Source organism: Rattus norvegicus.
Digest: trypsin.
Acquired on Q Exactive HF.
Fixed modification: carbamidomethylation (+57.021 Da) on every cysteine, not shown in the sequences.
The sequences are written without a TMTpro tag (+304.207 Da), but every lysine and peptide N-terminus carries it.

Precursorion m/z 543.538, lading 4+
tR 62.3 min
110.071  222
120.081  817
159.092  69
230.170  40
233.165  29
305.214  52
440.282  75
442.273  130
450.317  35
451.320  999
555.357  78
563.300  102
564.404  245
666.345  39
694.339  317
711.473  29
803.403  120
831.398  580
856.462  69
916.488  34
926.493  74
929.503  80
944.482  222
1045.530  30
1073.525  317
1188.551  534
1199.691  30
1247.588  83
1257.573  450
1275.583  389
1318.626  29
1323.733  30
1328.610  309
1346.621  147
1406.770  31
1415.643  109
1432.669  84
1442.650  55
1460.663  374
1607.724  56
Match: EEMHLEDSANFIK (99%)
Molecular formula: C83[13C]14H153N19[15N]4O30S; Calculated monoisotopic mass: 2170.1226 Da; Backbone bonds with an ion: 11 of 12; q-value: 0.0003; Measured neutral mass: 2170.123 Da; Order taken from the database: E1-E2
Assignments:
451.32  y1
564.40  y2
711.47  y3
563.30  b2
694.34  b3
831.40  b4
944.48  b5
1073.53  b6
1188.55  b7
1275.58  b8
1346.62  b9
1460.66  b10
1607.72  b11
1257.57  b8-H2O
1328.61  b9-H2O
1442.65  b10-H2O
666.35  a3
803.40  a4
916.49  a5
1045.53  a6
1247.59  a8
1318.63  a9
1432.67  a10
110.07  imm. H
120.08  imm. F
305.21  tag ion